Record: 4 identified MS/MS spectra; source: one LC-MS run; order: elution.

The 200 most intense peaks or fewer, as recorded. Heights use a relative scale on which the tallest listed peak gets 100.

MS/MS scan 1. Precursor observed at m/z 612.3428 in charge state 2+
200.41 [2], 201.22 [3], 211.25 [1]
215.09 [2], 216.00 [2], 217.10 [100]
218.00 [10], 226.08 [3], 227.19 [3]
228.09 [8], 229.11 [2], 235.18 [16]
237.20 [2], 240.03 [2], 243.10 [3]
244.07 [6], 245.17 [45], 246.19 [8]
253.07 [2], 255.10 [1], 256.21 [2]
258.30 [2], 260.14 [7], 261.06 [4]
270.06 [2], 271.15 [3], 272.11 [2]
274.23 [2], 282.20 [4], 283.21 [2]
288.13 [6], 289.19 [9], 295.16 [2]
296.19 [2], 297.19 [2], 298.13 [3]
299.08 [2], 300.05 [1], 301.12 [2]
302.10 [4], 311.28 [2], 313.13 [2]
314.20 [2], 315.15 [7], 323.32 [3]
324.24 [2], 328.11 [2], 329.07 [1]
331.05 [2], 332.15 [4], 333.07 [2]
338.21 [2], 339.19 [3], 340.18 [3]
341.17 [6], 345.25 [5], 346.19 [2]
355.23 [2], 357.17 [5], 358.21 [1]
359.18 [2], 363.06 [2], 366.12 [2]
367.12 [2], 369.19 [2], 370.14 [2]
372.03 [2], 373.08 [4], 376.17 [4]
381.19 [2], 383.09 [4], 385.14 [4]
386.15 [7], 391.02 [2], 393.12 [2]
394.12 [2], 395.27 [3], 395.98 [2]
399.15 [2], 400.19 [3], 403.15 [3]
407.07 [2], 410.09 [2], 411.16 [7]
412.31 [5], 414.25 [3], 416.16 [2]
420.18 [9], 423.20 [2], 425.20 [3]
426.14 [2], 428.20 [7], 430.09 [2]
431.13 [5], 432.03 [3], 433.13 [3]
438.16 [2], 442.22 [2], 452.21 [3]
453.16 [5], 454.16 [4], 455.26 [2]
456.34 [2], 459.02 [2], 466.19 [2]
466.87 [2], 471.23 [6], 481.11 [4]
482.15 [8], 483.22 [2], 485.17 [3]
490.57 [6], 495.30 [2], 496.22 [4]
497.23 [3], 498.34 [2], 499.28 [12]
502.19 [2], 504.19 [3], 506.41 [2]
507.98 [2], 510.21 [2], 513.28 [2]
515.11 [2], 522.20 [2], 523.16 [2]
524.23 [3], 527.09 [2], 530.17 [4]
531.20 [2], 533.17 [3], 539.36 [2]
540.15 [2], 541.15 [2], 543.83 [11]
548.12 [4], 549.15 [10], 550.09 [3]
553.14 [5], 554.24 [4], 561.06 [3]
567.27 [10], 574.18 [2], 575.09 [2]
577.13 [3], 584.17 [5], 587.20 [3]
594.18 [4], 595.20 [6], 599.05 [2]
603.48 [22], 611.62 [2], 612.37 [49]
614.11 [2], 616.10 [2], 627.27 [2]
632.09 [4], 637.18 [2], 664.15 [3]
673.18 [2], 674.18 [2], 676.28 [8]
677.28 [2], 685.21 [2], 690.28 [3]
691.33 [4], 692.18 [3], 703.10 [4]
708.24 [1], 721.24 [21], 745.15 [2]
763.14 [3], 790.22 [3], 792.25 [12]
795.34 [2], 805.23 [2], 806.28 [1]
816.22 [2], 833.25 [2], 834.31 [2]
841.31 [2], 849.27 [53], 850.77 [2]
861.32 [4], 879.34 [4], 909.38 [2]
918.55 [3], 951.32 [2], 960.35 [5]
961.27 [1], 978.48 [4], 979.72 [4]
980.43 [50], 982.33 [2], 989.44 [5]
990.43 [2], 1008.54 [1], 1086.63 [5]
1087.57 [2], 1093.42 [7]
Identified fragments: 345.25 y3, 918.55 y8, 1086.63 y10, 543.83 y10²⁺, 235.18 b2, 978.48 b9, 228.09 y2-H2O, 217.10 b2-H2O, 288.13 b3-H2O, 289.19 b3-NH3, 603.48 prec-H2O²⁺, 1087.57 y10+i
Candidate peptides:
1. HPALEPYAVVK: very high, 99%
Modifications: none | Molecular formula: C58H90N14O15 | Intensity explained: 20% | Neutral mass: 1222.671 Da

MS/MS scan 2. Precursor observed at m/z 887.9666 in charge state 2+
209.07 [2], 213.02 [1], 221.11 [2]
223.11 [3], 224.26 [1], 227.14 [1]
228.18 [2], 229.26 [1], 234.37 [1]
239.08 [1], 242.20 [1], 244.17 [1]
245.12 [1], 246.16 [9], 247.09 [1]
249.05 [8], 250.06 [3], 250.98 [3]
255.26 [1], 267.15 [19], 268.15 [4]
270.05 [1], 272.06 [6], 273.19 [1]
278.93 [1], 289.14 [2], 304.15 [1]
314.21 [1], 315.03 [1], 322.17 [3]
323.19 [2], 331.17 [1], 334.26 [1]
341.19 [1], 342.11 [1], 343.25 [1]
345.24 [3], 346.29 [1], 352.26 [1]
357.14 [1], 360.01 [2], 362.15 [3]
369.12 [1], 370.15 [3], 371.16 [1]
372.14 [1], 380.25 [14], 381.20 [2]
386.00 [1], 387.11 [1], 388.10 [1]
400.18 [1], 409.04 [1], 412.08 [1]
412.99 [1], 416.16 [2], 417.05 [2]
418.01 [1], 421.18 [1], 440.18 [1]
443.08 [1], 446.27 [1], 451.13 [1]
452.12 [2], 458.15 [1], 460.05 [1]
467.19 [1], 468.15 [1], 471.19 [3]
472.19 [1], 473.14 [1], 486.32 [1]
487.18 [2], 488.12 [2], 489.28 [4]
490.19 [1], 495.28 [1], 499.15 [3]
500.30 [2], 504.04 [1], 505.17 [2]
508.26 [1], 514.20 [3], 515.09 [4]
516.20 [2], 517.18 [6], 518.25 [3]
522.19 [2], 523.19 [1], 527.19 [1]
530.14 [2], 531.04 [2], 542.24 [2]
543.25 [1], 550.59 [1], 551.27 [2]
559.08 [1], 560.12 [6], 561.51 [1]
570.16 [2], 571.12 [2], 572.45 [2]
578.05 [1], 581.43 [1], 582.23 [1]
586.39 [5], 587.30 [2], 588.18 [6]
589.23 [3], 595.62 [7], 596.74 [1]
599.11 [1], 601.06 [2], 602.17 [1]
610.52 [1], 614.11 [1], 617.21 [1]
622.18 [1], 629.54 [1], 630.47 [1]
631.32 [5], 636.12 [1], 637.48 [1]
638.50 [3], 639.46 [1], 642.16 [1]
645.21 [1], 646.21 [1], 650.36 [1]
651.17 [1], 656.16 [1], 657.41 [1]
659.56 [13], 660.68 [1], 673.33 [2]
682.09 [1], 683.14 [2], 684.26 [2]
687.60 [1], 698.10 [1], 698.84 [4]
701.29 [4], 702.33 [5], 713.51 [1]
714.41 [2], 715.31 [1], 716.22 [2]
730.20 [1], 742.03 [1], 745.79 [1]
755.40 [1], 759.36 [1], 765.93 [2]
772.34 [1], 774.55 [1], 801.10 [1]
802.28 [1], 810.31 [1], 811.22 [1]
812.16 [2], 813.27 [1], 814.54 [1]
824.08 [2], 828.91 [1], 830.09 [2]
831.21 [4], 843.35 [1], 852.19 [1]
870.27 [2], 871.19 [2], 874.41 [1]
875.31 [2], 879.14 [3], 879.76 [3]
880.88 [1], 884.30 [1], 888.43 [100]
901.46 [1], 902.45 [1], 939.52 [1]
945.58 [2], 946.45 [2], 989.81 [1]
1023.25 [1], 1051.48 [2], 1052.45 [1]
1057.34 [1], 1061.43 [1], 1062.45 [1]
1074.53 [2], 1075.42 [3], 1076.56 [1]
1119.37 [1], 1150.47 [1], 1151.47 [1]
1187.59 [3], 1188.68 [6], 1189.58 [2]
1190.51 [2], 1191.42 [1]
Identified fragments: 246.16 y2, 345.24 y3, 586.39 y6, 714.41 y8, 874.41 y9, 945.58 y10, 1074.53 y11, 1187.59 y12, 267.15 b2, 380.25 b3, 517.18 b4, 588.18 b5, 701.29 b6, 901.46 b8, 1061.43 b9, 595.62 b11²⁺, 659.56 b13²⁺, 228.18 y2-H2O, 249.05 b2-H2O, 362.15 b3-H2O, 499.15 b4-H2O, 570.16 b5-H2O, 239.08 a2, 489.28 a4, 673.33 a6, 879.14 prec-H2O²⁺, 381.20 b3+i, 518.25 b4+i, 587.30 y6+i, 715.31 y8+i
Candidate peptides:
1. EHIHAIEAC(cam)GAAGLVVK: very high, 99%
Modifications: carbamidomethylation on C9 | Molecular formula: C77H127N23O23S | Intensity explained: 28% | Neutral mass: 1773.919 Da

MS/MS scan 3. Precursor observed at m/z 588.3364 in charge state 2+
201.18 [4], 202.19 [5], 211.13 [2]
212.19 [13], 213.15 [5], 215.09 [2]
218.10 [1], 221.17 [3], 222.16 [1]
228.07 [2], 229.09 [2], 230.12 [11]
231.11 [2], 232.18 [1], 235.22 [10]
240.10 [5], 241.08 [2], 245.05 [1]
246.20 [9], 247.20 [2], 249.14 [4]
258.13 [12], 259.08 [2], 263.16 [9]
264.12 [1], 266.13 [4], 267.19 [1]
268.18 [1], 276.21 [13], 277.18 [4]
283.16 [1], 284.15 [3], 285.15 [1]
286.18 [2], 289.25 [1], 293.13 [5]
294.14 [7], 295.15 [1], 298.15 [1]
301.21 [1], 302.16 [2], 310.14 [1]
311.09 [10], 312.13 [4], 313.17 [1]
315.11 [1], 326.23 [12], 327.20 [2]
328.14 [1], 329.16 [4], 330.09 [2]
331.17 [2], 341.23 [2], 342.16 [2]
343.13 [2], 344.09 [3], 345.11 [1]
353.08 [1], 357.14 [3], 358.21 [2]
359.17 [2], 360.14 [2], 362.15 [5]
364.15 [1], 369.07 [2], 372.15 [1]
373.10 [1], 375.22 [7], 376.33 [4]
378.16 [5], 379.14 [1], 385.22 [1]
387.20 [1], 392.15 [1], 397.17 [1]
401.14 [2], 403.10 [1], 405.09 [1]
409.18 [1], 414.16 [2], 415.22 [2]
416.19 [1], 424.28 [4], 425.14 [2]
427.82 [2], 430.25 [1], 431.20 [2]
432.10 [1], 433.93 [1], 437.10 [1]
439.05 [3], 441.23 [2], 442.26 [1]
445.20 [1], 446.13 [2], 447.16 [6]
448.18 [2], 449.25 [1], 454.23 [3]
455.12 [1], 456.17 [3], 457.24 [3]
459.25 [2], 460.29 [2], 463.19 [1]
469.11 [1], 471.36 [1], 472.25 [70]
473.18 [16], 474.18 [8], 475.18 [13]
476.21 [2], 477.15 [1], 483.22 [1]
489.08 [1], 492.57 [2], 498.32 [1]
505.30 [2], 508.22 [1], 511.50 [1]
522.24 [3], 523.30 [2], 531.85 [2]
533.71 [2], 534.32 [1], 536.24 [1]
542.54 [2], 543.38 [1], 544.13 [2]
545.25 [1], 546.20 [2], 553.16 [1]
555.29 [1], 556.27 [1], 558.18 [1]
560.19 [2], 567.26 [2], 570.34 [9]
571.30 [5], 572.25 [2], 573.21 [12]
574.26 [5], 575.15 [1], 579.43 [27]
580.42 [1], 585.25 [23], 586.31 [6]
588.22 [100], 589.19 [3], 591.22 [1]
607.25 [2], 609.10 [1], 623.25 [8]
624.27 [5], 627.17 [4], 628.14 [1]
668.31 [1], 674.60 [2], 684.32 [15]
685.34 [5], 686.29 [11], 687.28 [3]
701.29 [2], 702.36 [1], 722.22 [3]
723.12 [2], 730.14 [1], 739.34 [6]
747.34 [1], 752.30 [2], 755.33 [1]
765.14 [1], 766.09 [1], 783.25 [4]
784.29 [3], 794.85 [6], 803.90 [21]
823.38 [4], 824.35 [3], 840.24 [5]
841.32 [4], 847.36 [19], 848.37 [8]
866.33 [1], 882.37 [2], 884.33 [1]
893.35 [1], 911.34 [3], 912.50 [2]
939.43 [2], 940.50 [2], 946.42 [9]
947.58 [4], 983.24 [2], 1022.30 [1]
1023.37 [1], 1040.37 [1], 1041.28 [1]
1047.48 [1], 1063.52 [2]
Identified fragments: 276.21 y2, 375.22 y3, 472.25 y4, 585.25 y5, 684.32 y6, 847.36 y7, 946.42 y8, 230.12 b2, 329.16 b3, 258.13 y2-H2O, 357.14 y3-H2O, 567.26 y5-H2O, 311.09 b3-H2O, 475.18 b4-NH3, 573.21 b5-H2O, 686.29 b6-H2O, 882.37 b8-H2O, 579.43 prec-H2O²⁺, 473.18 y4+i, 476.21 b4-NH3+i, 586.31 y5+i, 685.34 y6+i, 848.37 y7+i, 947.58 y8+i
Candidate peptides:
1. QTVYVIPVEK: very high, 99%
Modifications: none | Molecular formula: C55H90N12O16 | Intensity explained: 36% | Neutral mass: 1174.658 Da

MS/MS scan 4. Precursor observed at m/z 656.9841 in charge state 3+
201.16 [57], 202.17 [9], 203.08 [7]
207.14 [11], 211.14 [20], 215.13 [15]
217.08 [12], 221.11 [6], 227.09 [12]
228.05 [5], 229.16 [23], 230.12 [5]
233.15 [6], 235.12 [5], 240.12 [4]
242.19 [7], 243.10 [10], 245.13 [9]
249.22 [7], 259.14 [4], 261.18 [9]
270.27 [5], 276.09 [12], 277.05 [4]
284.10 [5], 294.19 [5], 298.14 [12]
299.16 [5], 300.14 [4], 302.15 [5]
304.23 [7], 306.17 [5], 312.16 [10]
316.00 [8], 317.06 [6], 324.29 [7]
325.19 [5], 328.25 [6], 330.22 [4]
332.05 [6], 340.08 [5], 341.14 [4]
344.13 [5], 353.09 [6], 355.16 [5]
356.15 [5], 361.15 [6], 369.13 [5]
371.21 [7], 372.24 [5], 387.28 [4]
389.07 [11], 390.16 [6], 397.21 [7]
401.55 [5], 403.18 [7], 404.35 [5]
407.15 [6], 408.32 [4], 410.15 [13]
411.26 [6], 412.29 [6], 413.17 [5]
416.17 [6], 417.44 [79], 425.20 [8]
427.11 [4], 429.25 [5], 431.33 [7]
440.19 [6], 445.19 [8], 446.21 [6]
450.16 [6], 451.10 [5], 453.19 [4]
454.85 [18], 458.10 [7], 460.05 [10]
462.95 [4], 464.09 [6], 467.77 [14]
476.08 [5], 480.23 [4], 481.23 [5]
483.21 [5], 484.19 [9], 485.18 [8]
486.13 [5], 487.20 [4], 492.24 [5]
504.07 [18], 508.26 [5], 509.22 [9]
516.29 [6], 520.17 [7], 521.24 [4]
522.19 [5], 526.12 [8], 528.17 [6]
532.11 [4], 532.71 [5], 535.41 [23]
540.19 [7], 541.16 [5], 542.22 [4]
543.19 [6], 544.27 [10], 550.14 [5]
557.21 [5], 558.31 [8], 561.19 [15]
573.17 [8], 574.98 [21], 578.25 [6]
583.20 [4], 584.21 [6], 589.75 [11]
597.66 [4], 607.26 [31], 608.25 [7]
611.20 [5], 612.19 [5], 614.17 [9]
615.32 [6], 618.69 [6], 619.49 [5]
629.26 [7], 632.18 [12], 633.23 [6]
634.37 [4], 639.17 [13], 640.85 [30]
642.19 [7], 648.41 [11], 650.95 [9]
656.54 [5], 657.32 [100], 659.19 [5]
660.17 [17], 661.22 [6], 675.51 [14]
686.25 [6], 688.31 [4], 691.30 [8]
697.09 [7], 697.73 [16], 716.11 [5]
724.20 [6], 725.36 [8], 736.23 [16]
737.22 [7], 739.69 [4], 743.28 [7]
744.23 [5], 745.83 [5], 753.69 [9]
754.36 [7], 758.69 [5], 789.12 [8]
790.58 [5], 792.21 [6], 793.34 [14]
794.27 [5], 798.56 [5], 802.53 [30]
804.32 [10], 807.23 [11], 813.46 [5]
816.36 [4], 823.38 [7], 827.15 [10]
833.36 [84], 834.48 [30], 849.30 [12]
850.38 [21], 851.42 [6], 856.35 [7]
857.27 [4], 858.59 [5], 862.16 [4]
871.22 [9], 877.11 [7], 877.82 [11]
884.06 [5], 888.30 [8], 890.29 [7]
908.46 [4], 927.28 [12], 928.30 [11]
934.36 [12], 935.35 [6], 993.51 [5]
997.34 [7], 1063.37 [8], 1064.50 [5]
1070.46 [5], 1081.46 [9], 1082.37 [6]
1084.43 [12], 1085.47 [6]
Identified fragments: 403.18 y3, 607.26 y5, 736.23 y6, 833.36 y7, 417.44 y7²⁺, 934.36 y8, 1081.46 y9, 871.22 y16²⁺, 229.16 b2, 888.30 b9, 201.16 a2, 298.14 a3, 445.19 a4 or b9²⁺, 608.25 y5+i, 737.22 y6+i, 834.48 y7+i, 935.35 y8+i, 1082.37 y9+i
Candidate peptides:
1. EVPFGSDGVFTPEGFVER: very high, 99%
Modifications: none | Molecular formula: C90H129N21O29 | Intensity explained: 22% | Neutral mass: 1967.930 Da

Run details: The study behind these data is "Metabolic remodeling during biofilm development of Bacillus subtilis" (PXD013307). The sample derives from Bacillus subtilis subsp. subtilis NCIB 3610 = ATCC 6051 = DSM 10. Conditions of this sample: strain: NCIB 3610; material: pellicle biofilm cells; time: 28 h. The enzyme used for digestion was trypsin. Peptides were fragmented with HCD. Expect fragment mass errors of up to 0.5 m/z.